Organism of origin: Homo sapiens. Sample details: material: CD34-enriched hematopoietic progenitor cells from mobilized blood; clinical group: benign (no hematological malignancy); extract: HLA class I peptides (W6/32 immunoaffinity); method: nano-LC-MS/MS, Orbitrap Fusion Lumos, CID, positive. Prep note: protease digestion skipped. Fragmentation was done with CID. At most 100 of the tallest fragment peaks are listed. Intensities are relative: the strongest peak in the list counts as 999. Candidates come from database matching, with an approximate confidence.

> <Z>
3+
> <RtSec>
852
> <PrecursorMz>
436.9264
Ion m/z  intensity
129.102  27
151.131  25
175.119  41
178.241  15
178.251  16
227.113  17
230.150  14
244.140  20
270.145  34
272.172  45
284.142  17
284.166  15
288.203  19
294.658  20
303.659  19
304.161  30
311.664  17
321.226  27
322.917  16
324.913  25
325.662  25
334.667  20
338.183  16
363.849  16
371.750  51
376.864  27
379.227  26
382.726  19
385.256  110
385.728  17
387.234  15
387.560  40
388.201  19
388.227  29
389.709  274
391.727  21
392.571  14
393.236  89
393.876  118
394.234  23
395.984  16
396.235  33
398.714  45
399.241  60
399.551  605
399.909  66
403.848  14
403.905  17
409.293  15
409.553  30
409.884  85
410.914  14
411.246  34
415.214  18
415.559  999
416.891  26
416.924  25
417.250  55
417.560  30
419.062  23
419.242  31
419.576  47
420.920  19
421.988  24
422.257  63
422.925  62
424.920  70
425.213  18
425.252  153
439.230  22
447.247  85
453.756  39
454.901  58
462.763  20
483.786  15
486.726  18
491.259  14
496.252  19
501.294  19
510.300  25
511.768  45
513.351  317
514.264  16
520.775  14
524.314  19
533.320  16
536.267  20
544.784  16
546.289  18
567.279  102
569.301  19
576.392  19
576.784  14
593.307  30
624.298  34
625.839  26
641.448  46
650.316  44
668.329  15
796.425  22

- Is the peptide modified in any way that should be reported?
  No, none.

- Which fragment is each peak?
  y1 +R 175.12, y2 +P 272.17, y3 +L 385.26, y4 +K 513.35, y5 +K 641.45, y5++ 321.23, y6++ +T 371.75, y8++ +WH 533.32, b2 +SR 244.14, b4 +WH 567.28, b4++ 284.14, b5 +T 668.33, b5++ 334.67, b6 +K 796.43, b6++ 398.71, b7++ +K 462.76, y8-H2O++ 524.31, b2-NH3 227.11, b5-H2O 650.32, b5-H2O++ 325.66, b6-H2O++ 389.71, b7-H2O++ 453.76, b8-H2O++ 510.30

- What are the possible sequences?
  SRWHTKKLPR
ID confidence: 0.99

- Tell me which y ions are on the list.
  y1, y2, y3, y4, y5, y6 and y8.

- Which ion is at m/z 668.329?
  m/z 668.329 is b5: the first 5 residues (SRWHT), charge 1+.

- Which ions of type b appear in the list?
  b2, b4, b5, b6 and b7.

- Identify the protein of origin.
  Large ribosomal subunit protein uL3 (RPL3, P39023), residues 233 to 242; it is shared, with other genes numbering 1.